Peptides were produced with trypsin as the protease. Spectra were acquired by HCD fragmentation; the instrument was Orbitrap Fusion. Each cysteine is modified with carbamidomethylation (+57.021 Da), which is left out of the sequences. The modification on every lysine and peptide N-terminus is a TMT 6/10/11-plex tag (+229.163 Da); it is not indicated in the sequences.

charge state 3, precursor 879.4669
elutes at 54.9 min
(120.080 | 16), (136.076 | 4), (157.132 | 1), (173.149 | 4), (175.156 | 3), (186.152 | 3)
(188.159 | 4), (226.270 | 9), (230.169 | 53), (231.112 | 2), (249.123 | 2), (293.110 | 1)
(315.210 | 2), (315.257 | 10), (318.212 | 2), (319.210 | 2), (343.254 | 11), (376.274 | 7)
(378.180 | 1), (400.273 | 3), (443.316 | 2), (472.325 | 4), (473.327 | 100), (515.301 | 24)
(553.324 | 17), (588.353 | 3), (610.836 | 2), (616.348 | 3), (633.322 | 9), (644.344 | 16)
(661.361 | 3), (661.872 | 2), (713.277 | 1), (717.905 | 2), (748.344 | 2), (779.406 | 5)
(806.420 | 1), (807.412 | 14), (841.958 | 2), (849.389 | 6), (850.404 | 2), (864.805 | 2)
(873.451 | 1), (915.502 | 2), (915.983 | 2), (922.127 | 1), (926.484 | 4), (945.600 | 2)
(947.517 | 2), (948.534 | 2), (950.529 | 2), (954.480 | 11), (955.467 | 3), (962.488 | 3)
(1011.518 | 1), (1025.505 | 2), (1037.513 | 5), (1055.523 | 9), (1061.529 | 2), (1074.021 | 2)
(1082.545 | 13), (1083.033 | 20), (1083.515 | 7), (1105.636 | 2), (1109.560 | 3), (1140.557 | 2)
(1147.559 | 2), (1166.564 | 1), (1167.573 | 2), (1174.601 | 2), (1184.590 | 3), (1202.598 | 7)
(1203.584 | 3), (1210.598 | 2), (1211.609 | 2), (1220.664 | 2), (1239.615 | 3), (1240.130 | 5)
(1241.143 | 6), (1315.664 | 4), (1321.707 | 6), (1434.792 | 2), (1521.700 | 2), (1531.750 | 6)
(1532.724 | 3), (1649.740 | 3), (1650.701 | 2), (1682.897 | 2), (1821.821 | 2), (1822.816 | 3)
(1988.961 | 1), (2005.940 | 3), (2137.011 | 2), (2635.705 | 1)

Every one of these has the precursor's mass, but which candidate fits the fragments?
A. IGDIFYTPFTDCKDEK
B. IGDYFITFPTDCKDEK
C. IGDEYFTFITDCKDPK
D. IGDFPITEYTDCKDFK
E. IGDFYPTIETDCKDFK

Answer: C
The counts of b and y ions that match are 5 for A, 5 for B, 27 for C, 5 for D and 5 for E.

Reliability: 99%
Peak labels: y1 = 376.274, y2 = 473.327, y3 = 588.353, y4 = 945.600, y5 = 1105.636, y5²⁺ = 553.324, y6 = 1220.664, y6²⁺ = 610.836, y7 = 1321.707, y7²⁺ = 661.361, y8 = 1434.792, y8²⁺ = 717.905, y10 = 1682.897, y10²⁺ = 841.958, y11²⁺ = 915.502, y15²⁺ = 1147.559, b1 = 343.254, b2 = 400.273, b3 = 515.301, b4 = 644.344, b5 = 807.412, b6 = 954.480, b7 = 1055.523, b8 = 1202.598, b9 = 1315.664, b11 = 1531.750, b14²⁺ = 1082.545, b7-H2O = 1037.513, b8-H2O = 1184.590, b14-NH3²⁺ = 1074.021, a1 = 315.257, a4 = 616.348, a5 = 779.406, a6 = 926.484, a8 = 1174.601, prec-H2O³⁺ = 873.451, internal-FT-H2O = 231.112, internal-FT = 249.123, internal-EY = 293.110, internal-DCK = 633.322, internal-DCKD = 748.344, imm F = 120.080, imm Y = 136.076, intact tag = 230.169